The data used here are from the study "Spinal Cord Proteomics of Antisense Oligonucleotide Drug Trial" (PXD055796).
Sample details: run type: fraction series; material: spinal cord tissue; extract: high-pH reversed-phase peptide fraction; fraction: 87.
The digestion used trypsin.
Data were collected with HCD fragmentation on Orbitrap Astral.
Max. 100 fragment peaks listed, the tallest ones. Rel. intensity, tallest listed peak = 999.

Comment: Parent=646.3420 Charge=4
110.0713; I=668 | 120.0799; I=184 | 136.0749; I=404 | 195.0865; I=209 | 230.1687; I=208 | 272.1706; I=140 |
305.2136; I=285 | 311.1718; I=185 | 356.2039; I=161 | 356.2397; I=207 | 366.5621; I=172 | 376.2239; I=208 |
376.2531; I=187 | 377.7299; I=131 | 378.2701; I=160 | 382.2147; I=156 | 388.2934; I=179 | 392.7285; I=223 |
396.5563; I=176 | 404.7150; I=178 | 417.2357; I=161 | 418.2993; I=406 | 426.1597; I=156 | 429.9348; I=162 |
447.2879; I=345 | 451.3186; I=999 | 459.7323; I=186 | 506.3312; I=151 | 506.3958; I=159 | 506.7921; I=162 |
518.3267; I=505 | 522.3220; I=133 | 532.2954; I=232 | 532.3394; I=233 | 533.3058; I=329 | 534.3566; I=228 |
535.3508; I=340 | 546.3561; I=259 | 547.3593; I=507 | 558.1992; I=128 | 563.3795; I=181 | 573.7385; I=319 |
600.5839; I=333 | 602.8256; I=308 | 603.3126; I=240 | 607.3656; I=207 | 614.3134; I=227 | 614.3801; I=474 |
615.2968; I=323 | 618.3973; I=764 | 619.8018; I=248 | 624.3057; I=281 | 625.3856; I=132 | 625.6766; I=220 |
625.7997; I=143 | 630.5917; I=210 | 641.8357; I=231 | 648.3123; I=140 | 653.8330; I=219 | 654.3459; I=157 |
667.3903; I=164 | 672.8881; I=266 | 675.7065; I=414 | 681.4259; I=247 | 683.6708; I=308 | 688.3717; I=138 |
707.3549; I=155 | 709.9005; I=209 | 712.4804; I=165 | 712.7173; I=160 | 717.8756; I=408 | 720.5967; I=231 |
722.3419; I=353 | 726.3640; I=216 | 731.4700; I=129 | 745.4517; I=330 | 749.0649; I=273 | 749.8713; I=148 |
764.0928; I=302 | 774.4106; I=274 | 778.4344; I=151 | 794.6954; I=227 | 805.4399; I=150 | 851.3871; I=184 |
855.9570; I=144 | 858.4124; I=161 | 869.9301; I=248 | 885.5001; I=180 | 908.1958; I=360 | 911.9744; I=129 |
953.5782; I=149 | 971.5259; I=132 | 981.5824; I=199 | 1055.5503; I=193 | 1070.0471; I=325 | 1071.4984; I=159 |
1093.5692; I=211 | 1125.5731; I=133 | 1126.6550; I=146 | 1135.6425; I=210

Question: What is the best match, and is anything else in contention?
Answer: TK[+304.2071]PSDEEM[+15.9949]LFIYGHYK[+304.2071] [high]; or TK[+304.2071]P[+15.9949]SDEEMLFIYGHYK[+304.2071] [very low]
The site of the modification is ambiguous.

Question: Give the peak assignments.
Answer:
  451.3186 y1
  110.0713 H immonium
  614.3801 y2
  136.0749 Y immonium
  683.6708 y14^3+
  305.2136 whole tag
  672.8881 y8^2+
  619.8018 b8^2+
  641.8357 p-18^4+
  534.3566 b2
  376.2239 y3^2+
  120.0799 F immonium
  417.2357 b5^2+
  749.8713 b10^2+
  971.5259 y5

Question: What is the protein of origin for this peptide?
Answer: Acyl-CoA-binding protein (DBI, P07108), residues 18 to 33.